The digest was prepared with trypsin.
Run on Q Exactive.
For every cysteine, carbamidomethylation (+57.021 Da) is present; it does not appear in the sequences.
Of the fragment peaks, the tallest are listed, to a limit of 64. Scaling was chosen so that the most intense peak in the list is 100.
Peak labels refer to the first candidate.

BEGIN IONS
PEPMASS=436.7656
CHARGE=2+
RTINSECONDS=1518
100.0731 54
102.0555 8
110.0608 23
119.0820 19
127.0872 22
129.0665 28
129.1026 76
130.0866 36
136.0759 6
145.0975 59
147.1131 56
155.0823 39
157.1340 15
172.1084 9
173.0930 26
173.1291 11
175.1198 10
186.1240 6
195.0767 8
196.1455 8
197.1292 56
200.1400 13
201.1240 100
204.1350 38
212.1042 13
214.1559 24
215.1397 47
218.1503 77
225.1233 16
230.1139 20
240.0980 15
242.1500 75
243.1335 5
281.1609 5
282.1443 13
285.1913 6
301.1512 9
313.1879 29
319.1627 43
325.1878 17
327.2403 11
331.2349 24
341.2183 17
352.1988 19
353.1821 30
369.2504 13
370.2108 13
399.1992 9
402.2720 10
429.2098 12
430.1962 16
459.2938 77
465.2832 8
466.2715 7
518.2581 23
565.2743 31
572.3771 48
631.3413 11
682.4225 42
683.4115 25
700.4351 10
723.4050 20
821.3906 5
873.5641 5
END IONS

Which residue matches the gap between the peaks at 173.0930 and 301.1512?
The gap amounts to 128.0582; the matching residue is glutamine (Q) at residue mass 128.0586.

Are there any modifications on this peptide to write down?
No, none to report.

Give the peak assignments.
{"y(1)+ +K": 147.1131, "y(2)+ +A": 218.1503, "y(3)+ +I": 331.2349, "y(4)+ +A": 402.2720, "y(5)+ +G": 459.2938, "y(6)+ +I": 572.3771, "y(7)+ +Q": 700.4351, "b(2)+ +AT": 173.0930, "b(3)+ +Q": 301.1512, "y(1)-H2O+": 129.1026, "y(1)-NH3+": 130.0866, "y(2)-H2O+": 200.1400, "y(2)-NH3+": 201.1240, "y(7)-NH3+": 683.4115, "b(2)-H2O+": 155.0823, "a(2)+": 145.0975, "internal IGA": 242.1500, "internal GAIA": 313.1879, "internal QIGA": 370.2108}

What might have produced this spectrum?
ATQIGAIAK, 0.99

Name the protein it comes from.
Pyruvate:ferredoxin (Flavodoxin) oxidoreductase (HMPREF9195_00206, A0AA87NRN2, Treponema medium), residues 1019 to 1027.

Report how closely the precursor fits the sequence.
The calculated value is m/z 436.7636, and the resulting error is +4.5 ppm.